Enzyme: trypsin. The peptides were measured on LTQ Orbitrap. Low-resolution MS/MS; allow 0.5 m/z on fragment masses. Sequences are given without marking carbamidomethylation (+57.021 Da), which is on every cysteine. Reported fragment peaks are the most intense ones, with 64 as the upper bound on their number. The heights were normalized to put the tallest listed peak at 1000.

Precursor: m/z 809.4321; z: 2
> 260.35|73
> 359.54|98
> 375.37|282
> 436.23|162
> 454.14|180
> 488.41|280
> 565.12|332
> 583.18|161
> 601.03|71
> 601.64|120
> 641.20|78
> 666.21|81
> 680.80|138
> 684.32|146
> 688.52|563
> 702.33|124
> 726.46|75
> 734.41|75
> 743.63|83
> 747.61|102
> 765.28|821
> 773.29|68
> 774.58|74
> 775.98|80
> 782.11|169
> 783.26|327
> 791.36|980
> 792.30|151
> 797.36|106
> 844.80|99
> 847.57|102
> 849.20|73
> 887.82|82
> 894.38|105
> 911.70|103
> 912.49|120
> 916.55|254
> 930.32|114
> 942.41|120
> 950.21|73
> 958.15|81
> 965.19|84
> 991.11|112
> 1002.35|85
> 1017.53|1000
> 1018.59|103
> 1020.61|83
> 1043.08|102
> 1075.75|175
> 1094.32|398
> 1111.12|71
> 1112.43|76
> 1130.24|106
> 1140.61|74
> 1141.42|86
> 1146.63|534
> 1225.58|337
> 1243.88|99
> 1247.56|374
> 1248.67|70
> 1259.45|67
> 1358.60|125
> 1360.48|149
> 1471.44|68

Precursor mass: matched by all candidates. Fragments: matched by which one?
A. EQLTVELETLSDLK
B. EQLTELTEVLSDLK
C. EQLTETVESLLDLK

The answer is C, EQLTETVESLLDLK.

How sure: near certain
Assignments: y2 = 260.35, y3 = 375.37, b4-H2O = 454.14, y4 = 488.41, b5-H2O = 583.18, y5 = 601.64, y12²⁺ = 680.80, b6-H2O = 684.32, y6 = 688.52, b6 = 702.33, a7 = 773.29, b7-H2O = 783.26, b8-H2O = 912.49, y8 = 916.55, b8 = 930.32, y9 = 1017.53, y9 iso1 = 1018.59, b10-H2O = 1112.43, y10 = 1146.63, b11-H2O = 1225.58, b11 = 1243.88, y11 = 1247.56, y11 iso1 = 1248.67, b12 = 1358.60